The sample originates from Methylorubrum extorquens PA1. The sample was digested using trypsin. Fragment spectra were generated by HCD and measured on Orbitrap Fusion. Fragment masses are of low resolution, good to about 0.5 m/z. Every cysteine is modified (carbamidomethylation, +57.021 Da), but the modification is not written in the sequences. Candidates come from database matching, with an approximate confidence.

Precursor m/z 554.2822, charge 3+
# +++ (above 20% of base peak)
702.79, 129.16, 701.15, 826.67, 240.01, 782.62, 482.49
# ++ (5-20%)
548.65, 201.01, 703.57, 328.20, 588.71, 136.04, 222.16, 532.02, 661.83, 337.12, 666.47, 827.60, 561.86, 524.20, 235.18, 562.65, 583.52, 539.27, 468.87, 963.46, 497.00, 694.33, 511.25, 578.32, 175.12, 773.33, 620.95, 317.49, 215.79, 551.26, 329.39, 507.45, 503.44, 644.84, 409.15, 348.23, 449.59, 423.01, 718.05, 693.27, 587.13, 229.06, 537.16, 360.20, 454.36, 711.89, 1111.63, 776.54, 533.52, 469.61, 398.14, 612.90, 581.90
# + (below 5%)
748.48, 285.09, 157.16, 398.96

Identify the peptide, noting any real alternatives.
EKPMVIHCYAGISR
How sure: high, 99%

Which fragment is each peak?
175.12: y1; 503.44: y5; 666.47: y6; 826.67: y7; 963.46: y8; 482.49: y8++; 539.27: y9++; 588.71: y10++; 702.79: y12++; 157.16: y1-H2O; 240.01: b2-H2O; 337.12: b3-H2O; 548.65: p-H2O+++; 136.04: immonium Y; 827.60: y7 isotope

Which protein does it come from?
Protein tyrosine phosphatase (KEC54_24100, A0AAX3WD42), residues 81 to 94 (shared; other genes: 2).

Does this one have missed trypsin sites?
There are none.

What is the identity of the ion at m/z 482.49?
The ion at m/z 482.49 is y8++, corresponding to the last 8 residues (HCYAGISR), charge 2+.